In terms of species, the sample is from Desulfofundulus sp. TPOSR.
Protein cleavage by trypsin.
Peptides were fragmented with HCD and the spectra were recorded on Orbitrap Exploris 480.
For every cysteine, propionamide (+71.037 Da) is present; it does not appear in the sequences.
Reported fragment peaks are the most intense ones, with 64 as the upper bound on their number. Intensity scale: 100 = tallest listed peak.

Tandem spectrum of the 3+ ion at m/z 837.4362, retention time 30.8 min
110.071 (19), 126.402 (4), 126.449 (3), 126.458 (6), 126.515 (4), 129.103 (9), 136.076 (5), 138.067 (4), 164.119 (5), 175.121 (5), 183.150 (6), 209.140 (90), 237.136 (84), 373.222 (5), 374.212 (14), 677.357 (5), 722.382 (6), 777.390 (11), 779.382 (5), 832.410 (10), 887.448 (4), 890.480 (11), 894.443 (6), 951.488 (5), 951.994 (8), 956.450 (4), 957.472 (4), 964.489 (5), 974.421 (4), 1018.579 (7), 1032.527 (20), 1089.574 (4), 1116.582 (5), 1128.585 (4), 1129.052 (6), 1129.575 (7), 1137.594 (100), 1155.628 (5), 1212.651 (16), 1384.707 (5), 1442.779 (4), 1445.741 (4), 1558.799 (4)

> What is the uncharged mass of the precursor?
2509.287 Da, found by subtracting 1.00728 from the m/z and multiplying the difference by 3.

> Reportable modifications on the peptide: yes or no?
Nope.

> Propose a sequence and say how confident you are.
HVPIYITEDMVGHKLGEFAPTR
Estimated confidence: 99%

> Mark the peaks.
110.071 [Imm-H] | 136.076 [Imm-Y] | 175.121 [y1] | 209.140 [a2] | 237.136 [b2] | 373.222 [y3] | 374.212 [PIY internal] | 777.390 [y7] | 779.382 [y14++] | 887.448 [b16-NH3++] | 890.480 [y8] | 894.443 [y16++] | 951.488 [b17-H2O++] | 951.994 [b17-NH3++] | 1018.579 [y9] | 1032.527 [y18++] | 1128.585 [y20-H2O++] | 1129.052 [y20-NH3++] | 1137.594 [y20++] | 1155.628 [y10] | 1212.651 [y11] | 1442.779 [y13]

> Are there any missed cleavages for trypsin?
The sequence shows 1: after K14.

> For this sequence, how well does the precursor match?
Theoretical m/z = 837.4335, thus error = +3.2 ppm.

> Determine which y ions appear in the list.
y1, y3, y7, y8, y9, y10, y11, y13, y14, y16, y18 and y20.